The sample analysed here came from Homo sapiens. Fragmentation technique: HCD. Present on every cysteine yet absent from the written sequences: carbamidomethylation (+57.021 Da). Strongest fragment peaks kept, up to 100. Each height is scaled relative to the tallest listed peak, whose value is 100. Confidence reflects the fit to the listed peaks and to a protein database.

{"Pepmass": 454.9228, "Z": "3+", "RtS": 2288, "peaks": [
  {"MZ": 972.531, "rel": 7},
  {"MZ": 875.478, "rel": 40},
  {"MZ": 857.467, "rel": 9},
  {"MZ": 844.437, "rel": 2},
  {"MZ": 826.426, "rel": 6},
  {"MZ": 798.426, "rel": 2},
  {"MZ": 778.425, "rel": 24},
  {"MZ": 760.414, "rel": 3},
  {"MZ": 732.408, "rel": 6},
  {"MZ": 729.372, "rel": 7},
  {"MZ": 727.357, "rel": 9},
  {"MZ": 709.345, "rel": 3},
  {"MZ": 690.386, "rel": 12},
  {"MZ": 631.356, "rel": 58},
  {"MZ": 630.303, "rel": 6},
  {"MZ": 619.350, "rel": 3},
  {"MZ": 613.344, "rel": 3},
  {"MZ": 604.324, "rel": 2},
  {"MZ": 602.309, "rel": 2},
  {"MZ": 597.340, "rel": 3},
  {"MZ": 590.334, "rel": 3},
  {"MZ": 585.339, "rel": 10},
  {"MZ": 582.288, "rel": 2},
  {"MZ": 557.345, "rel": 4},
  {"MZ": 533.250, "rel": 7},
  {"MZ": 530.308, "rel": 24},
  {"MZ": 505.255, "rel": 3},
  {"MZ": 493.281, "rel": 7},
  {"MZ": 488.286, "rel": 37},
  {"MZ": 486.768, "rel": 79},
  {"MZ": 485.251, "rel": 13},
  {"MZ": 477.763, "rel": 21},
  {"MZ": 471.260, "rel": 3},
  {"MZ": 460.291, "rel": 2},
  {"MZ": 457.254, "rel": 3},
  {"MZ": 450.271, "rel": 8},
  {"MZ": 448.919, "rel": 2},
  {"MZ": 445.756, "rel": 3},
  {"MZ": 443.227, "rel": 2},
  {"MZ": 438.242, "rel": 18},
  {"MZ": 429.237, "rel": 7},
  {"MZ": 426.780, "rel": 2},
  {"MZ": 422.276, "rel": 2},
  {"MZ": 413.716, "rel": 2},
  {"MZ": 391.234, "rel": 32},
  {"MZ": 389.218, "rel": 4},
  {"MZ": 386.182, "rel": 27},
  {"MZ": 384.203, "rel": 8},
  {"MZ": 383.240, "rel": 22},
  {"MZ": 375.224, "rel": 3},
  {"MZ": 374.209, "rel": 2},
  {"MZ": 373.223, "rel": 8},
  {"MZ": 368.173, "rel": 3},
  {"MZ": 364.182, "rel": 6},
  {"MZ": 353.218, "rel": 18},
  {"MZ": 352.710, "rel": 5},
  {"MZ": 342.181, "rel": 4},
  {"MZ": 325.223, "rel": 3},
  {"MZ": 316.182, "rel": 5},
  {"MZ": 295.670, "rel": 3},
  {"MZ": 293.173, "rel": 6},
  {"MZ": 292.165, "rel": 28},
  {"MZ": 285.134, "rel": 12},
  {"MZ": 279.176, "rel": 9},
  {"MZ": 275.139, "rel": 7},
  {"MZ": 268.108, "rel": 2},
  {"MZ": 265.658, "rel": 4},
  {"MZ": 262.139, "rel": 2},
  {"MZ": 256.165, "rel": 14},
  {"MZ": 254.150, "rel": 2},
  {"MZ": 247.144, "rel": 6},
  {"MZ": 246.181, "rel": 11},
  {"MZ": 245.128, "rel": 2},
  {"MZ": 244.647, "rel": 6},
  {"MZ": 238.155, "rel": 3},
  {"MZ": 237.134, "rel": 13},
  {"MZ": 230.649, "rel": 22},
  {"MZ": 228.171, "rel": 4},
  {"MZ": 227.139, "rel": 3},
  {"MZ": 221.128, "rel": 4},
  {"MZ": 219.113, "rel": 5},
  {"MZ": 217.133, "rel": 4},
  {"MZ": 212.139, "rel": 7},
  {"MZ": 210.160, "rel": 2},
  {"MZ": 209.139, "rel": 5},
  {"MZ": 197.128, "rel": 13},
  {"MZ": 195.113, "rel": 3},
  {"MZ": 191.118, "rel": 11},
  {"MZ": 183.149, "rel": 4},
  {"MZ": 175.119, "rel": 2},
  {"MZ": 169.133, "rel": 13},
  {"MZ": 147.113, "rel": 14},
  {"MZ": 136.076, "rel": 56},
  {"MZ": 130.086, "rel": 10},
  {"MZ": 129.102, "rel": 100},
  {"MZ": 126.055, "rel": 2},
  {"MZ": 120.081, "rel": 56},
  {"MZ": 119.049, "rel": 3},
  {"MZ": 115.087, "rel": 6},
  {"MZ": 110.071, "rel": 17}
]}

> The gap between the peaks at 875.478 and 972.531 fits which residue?
With a residue mass of 97.053, proline (P) matches the gap of 97.053.

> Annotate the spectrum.
110.07 [Imm-H] | 120.08 [Imm-F] | 129.10 [y1-H2O+] | 130.09 [y1-NH3+] | 136.08 [Imm-Y] | 147.11 [y1+] | 169.13 [int VP-CO] | 195.11 [int PP] | 197.13 [int VP] | 209.14 [int HV-CO] | 217.13 [int PF-CO] | 228.17 [y2-H2O+] | 237.13 [int HV] | 244.65 [b4++] | 245.13 [int PF] | 246.18 [y2+] | 265.66 [y4++] | 275.14 [b2-NH3+] | 285.13 [int FH] | 292.17 [b2+] | 293.17 [b5++] | 316.18 [y5++] | 325.22 [int KVP] | 342.18 [int PPF] | 368.17 [int TFH-H2O] | 373.22 [b3-H2O+] | 374.21 [b3-NH3+] | 383.24 [y3+] | 384.20 [int FHV] | 386.18 [int TFH] | 391.23 [b3+] | 422.28 [int KVPP] | 429.24 [y7-H2O++] | 438.24 [y7++] | 443.23 [int PPFT] | 448.92 [parent-H2O+++] | 460.29 [a4+] | 471.26 [b4-NH3+] | 477.76 [y8-H2O++] | 485.25 [int TFHV] | 486.77 [y8++] | 488.29 [b4+] | 530.31 [y4+] | 533.25 [int FTFH] | 557.35 [a5+] | 585.34 [b5+] | 613.34 [y5-H2O+] | 630.30 [int PFTFH] | 631.36 [y5+] | 727.36 [int PPFTFH] | 729.37 [int PFTFHV] | 732.41 [b6+] | 760.41 [y6-H2O+] | 778.43 [y6+] | 857.47 [y7-H2O+] | 875.48 [y7+] | 972.53 [y8+]

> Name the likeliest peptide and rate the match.
YKVPPFTFHVK
Est. probability: 99%
Runners-up: none